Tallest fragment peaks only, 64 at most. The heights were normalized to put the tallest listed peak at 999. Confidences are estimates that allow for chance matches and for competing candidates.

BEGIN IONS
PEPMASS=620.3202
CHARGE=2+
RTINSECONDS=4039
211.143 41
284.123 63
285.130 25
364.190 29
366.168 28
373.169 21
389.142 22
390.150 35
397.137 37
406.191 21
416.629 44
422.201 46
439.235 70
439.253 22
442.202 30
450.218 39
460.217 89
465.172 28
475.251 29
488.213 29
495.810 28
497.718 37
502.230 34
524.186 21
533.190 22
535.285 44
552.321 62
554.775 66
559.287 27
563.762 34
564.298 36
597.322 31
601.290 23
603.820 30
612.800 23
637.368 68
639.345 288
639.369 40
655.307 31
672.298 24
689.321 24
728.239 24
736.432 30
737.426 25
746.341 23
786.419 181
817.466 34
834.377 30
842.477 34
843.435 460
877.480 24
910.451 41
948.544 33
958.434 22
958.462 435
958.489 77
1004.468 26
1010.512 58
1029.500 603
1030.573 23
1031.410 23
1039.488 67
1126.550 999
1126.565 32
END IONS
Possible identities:
  IPADGFSLYTR (99%)
Chemical formula: C57H86N14O17
Calculated mass: 1238.6295 Da
Share of listed intensity explained: 68%
Protein: Protein sey1 (sey1, Q9UTE0)
Residues: 255-265
Order not shown by the fragments: Y9-R11
Identified fragments: 439.24 [y3], 552.32 [y4], 639.35 [y5], 786.42 [y6], 843.44 [y7], 958.46 [y8], 1029.50 [y9], 1126.55 [y10], 211.14 [b2], 601.29 [b6], 422.20 [y3-NH3], 535.29 [y4-NH3], 554.78 [y10-H2O++], 284.12 [PAD internal], 488.21 [PADGF internal]

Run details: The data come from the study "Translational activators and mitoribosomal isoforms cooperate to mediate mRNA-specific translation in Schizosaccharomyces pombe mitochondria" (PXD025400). The sample originates from Schizosaccharomyces pombe 927. enzyme=trypsin. Measurements were performed with timsTOF Pro as the instrument.